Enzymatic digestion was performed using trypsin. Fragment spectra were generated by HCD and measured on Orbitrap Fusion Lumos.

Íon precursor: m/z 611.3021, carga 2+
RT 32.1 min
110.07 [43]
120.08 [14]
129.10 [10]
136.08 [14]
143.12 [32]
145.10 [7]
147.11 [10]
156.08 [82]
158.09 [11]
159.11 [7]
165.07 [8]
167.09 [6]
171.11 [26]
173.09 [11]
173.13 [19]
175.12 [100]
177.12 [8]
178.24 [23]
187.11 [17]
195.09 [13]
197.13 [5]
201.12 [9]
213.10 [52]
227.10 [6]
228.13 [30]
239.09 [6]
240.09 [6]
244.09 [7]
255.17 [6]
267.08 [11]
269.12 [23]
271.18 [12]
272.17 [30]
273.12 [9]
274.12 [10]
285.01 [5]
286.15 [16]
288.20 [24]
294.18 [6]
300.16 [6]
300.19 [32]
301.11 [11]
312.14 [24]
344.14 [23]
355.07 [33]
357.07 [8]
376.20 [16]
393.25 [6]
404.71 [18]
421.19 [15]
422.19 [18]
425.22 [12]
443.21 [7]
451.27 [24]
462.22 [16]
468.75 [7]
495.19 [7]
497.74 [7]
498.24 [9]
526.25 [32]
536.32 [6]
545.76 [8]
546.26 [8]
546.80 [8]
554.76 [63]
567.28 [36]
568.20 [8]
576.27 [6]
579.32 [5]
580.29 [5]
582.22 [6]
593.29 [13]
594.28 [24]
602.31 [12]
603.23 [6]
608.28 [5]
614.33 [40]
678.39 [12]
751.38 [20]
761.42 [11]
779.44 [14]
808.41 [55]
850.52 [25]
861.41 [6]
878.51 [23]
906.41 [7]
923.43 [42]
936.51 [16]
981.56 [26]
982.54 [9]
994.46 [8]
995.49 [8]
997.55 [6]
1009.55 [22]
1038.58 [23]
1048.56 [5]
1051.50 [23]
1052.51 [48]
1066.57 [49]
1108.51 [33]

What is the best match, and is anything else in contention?
LGGAN(+0.98)GHYYLR
Probability correct: 99%

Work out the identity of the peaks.
immonium H	110.07
immonium Y	136.08
a2	143.12
y1-NH3	158.09
b2	171.11
y1	175.12
b3	228.13
int GAN(+0.98)	244.09
y2-NH3	271.18
y2	288.20
int GGAN(+0.98)	301.11
y5^2	376.20
y6^2	404.71
y3	451.27
y7^2	462.22
y8^2	497.74
y8^2 iso1	498.24
y9^2	526.25
y10-NH3^2	546.26
y10^2	554.76
a7	580.29
b7	608.28
y4	614.33
y5	751.38
y6	808.41
y7-NH3	906.41
y7	923.43
y8	994.46
y9	1051.50
y10	1108.51